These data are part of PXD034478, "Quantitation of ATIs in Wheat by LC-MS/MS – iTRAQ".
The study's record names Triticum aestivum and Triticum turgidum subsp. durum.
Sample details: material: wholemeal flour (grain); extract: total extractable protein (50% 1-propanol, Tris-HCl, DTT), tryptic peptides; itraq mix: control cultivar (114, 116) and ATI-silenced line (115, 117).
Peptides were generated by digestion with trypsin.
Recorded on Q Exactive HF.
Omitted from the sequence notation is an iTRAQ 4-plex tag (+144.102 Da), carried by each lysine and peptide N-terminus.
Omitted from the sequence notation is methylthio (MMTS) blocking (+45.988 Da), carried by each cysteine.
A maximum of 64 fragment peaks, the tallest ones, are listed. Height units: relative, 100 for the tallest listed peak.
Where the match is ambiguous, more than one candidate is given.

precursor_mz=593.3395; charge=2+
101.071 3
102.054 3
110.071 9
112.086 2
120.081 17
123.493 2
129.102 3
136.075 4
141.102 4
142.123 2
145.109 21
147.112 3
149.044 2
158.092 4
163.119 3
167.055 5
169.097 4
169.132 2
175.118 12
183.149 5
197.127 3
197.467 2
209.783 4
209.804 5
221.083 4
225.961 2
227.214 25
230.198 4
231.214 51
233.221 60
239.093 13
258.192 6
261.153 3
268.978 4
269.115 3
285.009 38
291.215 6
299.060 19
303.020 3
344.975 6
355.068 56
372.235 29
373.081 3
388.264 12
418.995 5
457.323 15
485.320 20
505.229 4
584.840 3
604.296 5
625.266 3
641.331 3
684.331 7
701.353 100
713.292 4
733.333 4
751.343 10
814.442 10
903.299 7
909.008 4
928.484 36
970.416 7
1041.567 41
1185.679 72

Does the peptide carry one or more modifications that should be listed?
No modifications to list.

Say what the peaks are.
175.12 = y1, 505.23 = y5, 604.30 = y6, 701.35 = y7, 814.44 = y8, 928.48 = y9, 258.19 = b1, 372.24 = b2, 485.32 = b3, 158.09 = y1-NH3, 684.33 = y7-NH3, 230.20 = a1, 457.32 = a3, 102.05 = Imm-E, 112.09 = Imm-R-NH3, 145.11 = cleaved tag

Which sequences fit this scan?
LNIPVSGGER
Chance of being right: 0.99
Runners-up: nothing close

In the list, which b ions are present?
b1, b2 and b3.